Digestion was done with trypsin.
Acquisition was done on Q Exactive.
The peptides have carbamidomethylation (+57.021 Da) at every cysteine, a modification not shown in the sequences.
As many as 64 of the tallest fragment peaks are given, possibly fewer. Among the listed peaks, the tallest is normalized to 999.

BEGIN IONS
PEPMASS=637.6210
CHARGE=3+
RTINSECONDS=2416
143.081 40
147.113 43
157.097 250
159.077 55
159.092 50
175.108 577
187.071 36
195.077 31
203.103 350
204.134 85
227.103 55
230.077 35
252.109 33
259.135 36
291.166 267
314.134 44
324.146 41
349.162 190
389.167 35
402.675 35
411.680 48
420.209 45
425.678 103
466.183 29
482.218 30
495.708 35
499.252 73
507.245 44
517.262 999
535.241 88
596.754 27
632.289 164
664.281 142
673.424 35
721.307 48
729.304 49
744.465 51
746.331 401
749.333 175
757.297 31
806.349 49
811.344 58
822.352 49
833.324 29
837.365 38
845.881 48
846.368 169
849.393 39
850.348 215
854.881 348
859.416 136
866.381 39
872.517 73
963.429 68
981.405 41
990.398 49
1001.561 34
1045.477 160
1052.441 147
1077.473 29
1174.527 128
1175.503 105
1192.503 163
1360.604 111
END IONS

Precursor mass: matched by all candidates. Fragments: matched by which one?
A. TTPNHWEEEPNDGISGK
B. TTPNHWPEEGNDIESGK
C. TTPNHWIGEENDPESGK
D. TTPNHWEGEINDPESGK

The peptide is TTPNHWEGEINDPESGK (D). Ion matches (b and y): 11 for A, 14 for B, 14 for C and 18 for D.

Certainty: firm
Annotated peaks: 147.113 y1 | 159.077 internal EG-CO | 159.092 imm. W | 175.108 a2 | 187.071 internal EG | 203.103 b2 | 204.134 y2 | 227.103 internal PE | 230.077 internal ND | 252.109 internal NH | 259.135 y5++ | 291.166 y3 | 314.134 internal PES | 324.146 internal HW | 349.162 internal PNH | 420.209 y4 | 499.252 y5-H2O | 517.262 y5 | 535.241 internal PNHW | 632.289 y6 | 664.281 internal PNHWE | 721.307 internal PNHWEG | 729.304 y7-NH3 | 746.331 y7 | 749.333 y13++ | 806.349 y14++ | 845.881 y15-H2O++ | 846.368 y15-NH3++ | 854.881 y15++ | 859.416 y8 | 866.381 b7 | 1045.477 y10 | 1052.441 b9 | 1174.527 y11 | 1360.604 y12